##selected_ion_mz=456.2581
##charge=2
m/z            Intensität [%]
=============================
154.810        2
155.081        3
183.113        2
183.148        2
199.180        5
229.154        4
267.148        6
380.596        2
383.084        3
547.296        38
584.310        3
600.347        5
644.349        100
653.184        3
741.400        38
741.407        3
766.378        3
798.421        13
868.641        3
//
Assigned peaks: y6 = 644.349 | y5 = 547.296 | y8 = 798.421 | internal GP = 155.081 | y7 = 741.407
Candidate peptides:
1. IGPPPAGFR (prob. 99%)
Monoisotopic mass: 910.5025 Da; Intensity explained: 66%; Backbone bonds with an ion: 4 of 8; From protein: Pyruvate carboxylase, mitochondrial (PC, P11498); Measured neutral mass: 910.502 Da

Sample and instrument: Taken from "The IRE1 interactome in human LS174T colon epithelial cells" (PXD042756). organism=Homo sapiens. Recorded for this sample: strain: LS174T; material: colon epithelial cell line. Proteolytic enzyme: trypsin. MS used: Q Exactive. The peak lists were processed by MaxQuant, which moves fragments of known charge to their 1+ m/z.